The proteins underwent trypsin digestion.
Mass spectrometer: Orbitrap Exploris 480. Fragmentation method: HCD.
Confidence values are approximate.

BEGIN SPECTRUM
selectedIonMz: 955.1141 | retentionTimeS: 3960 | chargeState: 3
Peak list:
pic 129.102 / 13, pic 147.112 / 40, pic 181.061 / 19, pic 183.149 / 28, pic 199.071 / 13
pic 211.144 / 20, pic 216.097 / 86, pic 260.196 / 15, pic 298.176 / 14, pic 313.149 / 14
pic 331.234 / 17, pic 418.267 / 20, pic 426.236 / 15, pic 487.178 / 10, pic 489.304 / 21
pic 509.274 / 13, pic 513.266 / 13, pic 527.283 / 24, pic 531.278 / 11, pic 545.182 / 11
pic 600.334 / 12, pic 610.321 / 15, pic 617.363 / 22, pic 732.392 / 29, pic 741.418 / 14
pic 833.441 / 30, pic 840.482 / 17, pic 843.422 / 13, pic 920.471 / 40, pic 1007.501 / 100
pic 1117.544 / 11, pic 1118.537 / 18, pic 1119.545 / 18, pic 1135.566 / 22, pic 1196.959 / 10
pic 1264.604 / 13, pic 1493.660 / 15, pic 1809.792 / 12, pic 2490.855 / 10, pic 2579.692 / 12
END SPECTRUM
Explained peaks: 147.112 (y1 +K) | 260.196 (y2 +I) | 331.234 (y3 +A) | 418.267 (y4 +S) | 489.304 (y5 +A) | 617.363 (y6 +Q) | 732.392 (y7 +D) | 833.441 (y8 +T) | 920.471 (y9 +S) | 1007.501 (y10 +S) | 1135.566 (y11 +Q) | 1264.604 (y12 +E) | 1493.660 (y14 +ND) | 216.097 (b2 +SQ) | 313.149 (b3 +P) | 426.236 (b4 +I) | 513.266 (b5 +S) | 843.422 (b8 +TQT) | 129.102 (y1-H2O) | 600.334 (y6-NH3) | 1117.544 (y11-H2O) | 1118.537 (y11-NH3) | 199.071 (b2-NH3) | 183.149 (PI-CO internal) | 211.144 (PI internal) | 298.176 (PIS internal) | 487.178 (NDEQ internal) | 527.283 (PISTQ internal) | 1119.545 (y11-NH3 iso1)
Leading candidate: SQPISTQTLVEGENDEQSSTDQASAIK (high, 90%)
Modifications: none
Formula: C116H191N33O51
Theoretical neutral mass: 2862.3367 Da
Bond coverage: 18 of 26
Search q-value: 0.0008
Precursor neutral mass: 2862.320 Da
Termini: one end was not made by the enzyme